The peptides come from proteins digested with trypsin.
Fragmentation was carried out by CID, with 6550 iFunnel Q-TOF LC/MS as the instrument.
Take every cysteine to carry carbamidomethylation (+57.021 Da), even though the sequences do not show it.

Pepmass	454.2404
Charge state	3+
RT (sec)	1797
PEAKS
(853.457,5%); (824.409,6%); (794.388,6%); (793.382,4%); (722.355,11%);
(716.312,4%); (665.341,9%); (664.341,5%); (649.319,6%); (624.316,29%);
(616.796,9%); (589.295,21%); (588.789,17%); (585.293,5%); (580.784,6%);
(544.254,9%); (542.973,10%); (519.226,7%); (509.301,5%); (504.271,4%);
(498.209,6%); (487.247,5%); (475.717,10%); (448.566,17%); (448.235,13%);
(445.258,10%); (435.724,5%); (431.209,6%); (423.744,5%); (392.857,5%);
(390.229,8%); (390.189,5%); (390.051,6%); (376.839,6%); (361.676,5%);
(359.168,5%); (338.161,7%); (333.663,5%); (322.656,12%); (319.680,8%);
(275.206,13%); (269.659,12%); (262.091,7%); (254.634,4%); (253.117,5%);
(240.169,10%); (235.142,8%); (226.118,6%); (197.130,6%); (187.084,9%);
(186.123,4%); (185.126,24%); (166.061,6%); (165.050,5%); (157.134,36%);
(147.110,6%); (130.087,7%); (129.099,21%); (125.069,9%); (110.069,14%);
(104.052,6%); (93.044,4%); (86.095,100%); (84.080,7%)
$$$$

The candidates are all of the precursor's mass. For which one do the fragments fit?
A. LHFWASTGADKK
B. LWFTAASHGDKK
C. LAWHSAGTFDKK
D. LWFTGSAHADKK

Option C: LAWHSAGTFDKK.

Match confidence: 0.99
Ion assignments:
84.080 immonium K-NH3
86.095 immonium L/I
110.069 immonium H
130.087 y1-NH3
147.110 y1
157.134 a2
185.126 b2
254.634 b4++
275.206 y2
319.680 y5++
333.663 b6++
390.229 y3
448.235 p-H2O+++
448.566 p-NH3+++
487.247 y9-NH3++
588.789 y10++
589.295 y10++ M+1
624.316 y11++
824.409 b8
853.457 y8